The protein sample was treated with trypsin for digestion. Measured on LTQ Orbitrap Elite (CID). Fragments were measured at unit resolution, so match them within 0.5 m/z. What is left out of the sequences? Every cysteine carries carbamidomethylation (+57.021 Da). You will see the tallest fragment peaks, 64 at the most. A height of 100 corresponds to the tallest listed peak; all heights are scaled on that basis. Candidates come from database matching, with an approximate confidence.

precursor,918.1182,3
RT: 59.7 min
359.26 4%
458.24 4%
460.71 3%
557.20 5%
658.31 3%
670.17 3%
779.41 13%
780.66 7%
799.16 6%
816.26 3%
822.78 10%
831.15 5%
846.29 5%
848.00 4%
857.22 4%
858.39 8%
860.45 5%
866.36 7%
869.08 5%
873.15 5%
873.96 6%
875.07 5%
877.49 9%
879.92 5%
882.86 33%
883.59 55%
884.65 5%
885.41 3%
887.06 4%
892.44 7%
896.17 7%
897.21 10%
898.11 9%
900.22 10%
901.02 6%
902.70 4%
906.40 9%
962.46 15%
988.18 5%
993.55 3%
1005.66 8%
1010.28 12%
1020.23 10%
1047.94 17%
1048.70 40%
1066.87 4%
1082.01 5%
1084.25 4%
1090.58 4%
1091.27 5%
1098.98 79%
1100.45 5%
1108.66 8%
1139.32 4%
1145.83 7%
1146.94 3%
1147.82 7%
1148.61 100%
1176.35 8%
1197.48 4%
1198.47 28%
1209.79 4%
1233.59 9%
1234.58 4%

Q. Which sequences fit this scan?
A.
  ASEAVVTGDYDAVHKSTEIPYDLGSK (prob. 99%)

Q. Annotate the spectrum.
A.
359.26 b4
458.24 b5
557.20 b6
658.31 b7
779.41 y7
822.78 y23(3+) or y15(2+)
892.44 y8
962.46 y17(2+)
993.55 b10
1047.94 y19(2+)
1098.98 y20(2+)
1209.79 y11
1233.59 y23(2+)

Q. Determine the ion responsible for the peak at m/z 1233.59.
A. Peak at m/z 1233.59, assigned y23(2+): the last 23 residues (AVVTGDYDAVHKSTEIPYDLGSK), charge 2+.

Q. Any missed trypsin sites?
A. Missed after K15; count 1.

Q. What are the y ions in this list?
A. y7, y8, y11, y17, y19, y20 and y23.